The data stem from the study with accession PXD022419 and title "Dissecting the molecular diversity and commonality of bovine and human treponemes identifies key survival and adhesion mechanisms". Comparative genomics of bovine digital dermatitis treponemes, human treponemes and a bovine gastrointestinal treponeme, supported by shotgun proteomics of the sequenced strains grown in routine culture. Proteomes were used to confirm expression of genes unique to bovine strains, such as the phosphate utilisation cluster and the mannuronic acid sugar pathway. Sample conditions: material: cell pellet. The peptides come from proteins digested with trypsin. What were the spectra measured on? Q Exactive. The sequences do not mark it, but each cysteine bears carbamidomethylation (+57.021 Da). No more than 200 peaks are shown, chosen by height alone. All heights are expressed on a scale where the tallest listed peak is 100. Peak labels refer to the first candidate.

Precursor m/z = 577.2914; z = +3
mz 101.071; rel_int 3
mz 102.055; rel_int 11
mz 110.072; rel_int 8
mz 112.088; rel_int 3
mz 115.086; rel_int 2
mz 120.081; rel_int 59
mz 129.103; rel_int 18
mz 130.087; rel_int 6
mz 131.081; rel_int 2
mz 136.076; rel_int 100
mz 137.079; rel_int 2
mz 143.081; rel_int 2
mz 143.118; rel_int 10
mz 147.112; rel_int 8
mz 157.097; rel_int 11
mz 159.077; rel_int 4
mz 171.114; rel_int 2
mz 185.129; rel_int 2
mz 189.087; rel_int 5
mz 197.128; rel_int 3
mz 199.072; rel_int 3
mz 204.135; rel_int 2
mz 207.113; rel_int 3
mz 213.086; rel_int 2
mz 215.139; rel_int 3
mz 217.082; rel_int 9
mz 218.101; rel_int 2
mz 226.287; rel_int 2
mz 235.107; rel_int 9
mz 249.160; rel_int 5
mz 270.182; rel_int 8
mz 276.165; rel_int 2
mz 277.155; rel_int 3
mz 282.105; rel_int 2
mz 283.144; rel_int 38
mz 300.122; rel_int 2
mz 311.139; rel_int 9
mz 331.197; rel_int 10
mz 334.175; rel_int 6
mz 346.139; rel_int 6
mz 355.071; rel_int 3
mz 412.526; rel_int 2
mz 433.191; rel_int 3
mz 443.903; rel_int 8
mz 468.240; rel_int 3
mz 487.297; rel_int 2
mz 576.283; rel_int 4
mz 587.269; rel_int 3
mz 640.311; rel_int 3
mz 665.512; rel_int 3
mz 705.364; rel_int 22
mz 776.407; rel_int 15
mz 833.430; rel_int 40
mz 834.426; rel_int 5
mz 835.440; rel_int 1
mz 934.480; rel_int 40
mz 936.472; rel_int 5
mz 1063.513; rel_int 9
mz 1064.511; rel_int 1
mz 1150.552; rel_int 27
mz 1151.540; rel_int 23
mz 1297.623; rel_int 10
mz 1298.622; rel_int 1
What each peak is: 147.11: y1, 331.20: y3, 487.30: y4, 705.36: y6, 776.41: y7, 833.43: y8, 934.48: y9, 1063.51: y10, 1150.55: y11, 1297.62: y12, 157.10: b2, 270.18: b3, 130.09: y1-NH3, 640.31: y12-H2O^2, 129.10: a2, 131.08: internal-TG-CO, 143.12: internal-GI-CO, 159.08: internal-TG, 171.11: internal-GI, 189.09: internal-SE-CO, 199.07: internal-SE-H2O, 207.11: internal-FS-CO, 217.08: internal-SE, 235.11: internal-FS, 249.16: internal-IY-CO, 277.16: internal-IY, 283.14: internal-YF-CO, 311.14: internal-YF, 334.18: internal-GIY, 102.06: E immonium, 112.09: R-NH3 immonium, 120.08: F immonium, 136.08: Y immonium, 137.08: Y immonium M+1, 1064.51: y10 M+1, 1298.62: y12 M+1
What it could be:
* VGIYFSETGASMRPSK - high, 99%
Elemental formula: C76H120N20O24S | Neutral mass: 1728.852 Da